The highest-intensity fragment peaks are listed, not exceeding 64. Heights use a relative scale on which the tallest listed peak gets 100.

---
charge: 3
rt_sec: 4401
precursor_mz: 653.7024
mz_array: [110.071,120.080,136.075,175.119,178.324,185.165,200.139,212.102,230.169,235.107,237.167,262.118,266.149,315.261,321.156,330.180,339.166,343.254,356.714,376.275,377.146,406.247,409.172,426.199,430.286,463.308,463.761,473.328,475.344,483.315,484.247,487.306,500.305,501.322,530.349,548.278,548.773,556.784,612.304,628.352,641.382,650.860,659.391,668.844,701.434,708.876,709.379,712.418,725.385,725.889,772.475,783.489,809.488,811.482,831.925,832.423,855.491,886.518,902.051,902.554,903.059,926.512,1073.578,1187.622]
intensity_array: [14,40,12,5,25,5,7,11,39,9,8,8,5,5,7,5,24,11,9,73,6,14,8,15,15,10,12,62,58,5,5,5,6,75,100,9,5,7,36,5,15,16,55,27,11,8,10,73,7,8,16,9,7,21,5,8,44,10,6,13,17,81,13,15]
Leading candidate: (tmt)-ISAPNVDFNLEGPK(tmt)
ID confidence: 0.99
Formula: C83[13C]8H145N19[15N]2O26
Matched intensity: 61%
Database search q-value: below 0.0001
Protein match: Neuroblast differentiation-associated protein AHNAK (AHNAK, Q09666)
Position in protein: 5447-5460
Taxon: Homo sapiens
Measured neutral mass: 1958.085 Da
Order not fixed by the main ion series: P4-N5
Identified fragments:
y1	376.275
y2	473.328
y2^2	237.167
y3	530.349
y4	659.391
y5	772.475
y6	886.518
b1	343.254
b2	430.286
b3	501.322
b5	712.418
b6	811.482
b7	926.512
b8	1073.578
b9	1187.622
y4-H2O	641.382
b3-H2O	483.315
a1	315.261
a6	783.489
PN internal	212.102
FN internal	262.118
DFN internal	377.146
PNVD internal	426.199
imm(F)	120.080
cleaved tag	230.169

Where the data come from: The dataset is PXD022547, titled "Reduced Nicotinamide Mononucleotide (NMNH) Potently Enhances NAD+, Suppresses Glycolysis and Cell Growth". The material is from Homo sapiens. Recorded for this sample: material: cultured cells. Cleavage enzyme: trypsin. These are HCD spectra acquired on Orbitrap Fusion Lumos.